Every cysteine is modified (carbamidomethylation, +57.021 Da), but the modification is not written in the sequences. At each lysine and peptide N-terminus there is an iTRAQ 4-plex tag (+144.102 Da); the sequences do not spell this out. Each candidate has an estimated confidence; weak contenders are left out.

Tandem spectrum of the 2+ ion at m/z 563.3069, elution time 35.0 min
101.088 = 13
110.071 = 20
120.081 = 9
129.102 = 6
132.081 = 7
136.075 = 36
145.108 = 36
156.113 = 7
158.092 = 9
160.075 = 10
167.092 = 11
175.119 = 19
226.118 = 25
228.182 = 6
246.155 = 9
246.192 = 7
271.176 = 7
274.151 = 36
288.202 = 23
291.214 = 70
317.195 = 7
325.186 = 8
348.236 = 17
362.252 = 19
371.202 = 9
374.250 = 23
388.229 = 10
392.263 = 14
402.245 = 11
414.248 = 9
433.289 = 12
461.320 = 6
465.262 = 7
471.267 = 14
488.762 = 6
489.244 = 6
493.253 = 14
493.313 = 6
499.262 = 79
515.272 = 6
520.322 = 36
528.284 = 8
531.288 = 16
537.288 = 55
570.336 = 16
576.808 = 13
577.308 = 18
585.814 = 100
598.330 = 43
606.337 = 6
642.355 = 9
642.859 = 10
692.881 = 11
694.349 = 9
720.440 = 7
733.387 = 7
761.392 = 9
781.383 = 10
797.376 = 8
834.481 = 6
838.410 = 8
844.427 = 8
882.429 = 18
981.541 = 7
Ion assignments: 175.119 -> y1 +R | 288.202 -> y2 +L | 531.288 -> y5 +GGE | 694.349 -> y6 +Y | 781.383 -> y7 +S | 882.429 -> y8 +T | 838.410 -> b7 | 158.092 -> y1-17 | 271.176 -> y2-17 | 414.248 -> b3-18 | 577.308 -> b4-18 | 136.075 -> imm Y | 145.108 -> intact tag
Possible identities:
* VTSYGGELR (prob. 99%)
Modified residues: only the fixed ones
Elemental formula: C46[13C]3H80N13[15N]O16
Calculated mass: 1124.5948 Da
Matched intensity: 20%
Protein's organism: Homo sapiens
Residues the ladder does not order: G5-E7

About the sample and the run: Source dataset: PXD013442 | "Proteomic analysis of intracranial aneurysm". The origin of the sample is Homo sapiens. Recorded for this sample: material: brain vessel tissue; groups in itraq mix: control and three intracranial aneurysm subgroups (pooled). Cleavage enzyme: trypsin. Precursors were fragmented using HCD; instrument: LTQ Orbitrap.